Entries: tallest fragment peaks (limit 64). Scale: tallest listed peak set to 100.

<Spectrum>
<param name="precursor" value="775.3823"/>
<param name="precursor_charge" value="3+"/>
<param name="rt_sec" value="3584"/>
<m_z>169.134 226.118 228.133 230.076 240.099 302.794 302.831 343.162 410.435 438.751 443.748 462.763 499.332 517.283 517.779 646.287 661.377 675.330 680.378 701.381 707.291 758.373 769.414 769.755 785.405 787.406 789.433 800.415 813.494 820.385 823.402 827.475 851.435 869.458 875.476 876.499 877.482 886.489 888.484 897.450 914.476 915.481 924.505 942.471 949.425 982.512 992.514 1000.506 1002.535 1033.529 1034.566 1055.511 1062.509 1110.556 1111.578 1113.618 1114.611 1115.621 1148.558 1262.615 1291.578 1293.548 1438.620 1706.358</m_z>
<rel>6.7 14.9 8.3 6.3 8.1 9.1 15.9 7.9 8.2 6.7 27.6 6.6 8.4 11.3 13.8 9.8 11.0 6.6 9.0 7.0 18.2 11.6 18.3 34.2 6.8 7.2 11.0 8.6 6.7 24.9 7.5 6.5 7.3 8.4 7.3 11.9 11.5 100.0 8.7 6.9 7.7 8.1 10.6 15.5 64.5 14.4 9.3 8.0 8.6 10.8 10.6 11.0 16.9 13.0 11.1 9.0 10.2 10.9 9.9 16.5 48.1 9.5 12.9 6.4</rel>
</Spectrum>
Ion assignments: y5 = 661.38, y6 = 789.43, y7 = 886.49, y7^2 = 443.75, y8^2 = 517.28, y10 = 1262.62, b5 = 707.29, b6 = 820.39, b7 = 949.43, b8 = 1062.51, b10 = 1291.58, b10^2 = 646.29, y7-NH3 = 869.46, y13-H2O^2 = 800.42, internal PQ = 226.12, internal IN = 228.13, internal ND = 230.08, internal IND = 343.16
Plausible peptides: {"RYEEELEINDFPQTARWK": "90%"}
Mods: none; Elemental formula: C104H154N28O33; Theoretical neutral mass: 2323.1233 Da; Matched intensity: 47%; Protein: Probable ATP-dependent RNA helicase DDX46 (Ddx46, Q569Z5); Position in protein: 932-949; Neutral mass: 2323.125 Da

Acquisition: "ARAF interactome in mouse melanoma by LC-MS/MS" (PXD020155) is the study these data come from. In terms of species, the sample is from Mus musculus. Experimental condition: strain: NRAS-mutated mouse melanoma cells; material: cultured melanoma cells; medium: HAM F-12 with 10% fetal bovine serum; extract: anti-ARAF immunoprecipitation, on-bead tryptic digest. Digestion protease: trypsin. The mass spectrometer used was Q Exactive HF-X, with HCD as the fragmentation method.